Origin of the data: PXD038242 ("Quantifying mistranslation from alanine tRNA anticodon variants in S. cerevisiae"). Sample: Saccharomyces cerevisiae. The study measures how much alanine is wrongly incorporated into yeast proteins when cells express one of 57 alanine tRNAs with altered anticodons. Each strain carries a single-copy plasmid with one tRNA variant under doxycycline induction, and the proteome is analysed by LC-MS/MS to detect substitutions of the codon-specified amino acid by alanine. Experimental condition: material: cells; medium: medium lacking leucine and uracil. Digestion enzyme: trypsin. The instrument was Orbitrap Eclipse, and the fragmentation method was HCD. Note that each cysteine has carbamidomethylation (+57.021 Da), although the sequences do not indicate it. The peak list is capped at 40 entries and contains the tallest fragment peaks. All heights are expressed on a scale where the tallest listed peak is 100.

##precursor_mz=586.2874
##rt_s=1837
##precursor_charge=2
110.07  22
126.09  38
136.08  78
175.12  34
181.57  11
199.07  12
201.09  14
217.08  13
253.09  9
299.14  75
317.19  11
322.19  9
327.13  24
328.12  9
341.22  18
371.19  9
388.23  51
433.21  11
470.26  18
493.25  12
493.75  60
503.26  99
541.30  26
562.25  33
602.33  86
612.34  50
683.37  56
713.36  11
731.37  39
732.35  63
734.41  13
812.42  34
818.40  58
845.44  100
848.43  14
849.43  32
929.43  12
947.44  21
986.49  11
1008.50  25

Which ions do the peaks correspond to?
mz,ion
126.09,imm K(ac)-NH3
136.08,imm Y
175.12,y1+
299.14,a2+
327.13,b2+
433.21,y3+
562.25,y4+
732.35,y5+
845.44,y6+
1008.50,y7+

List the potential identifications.
1. YYLK[Acetyl]EEER (0.99)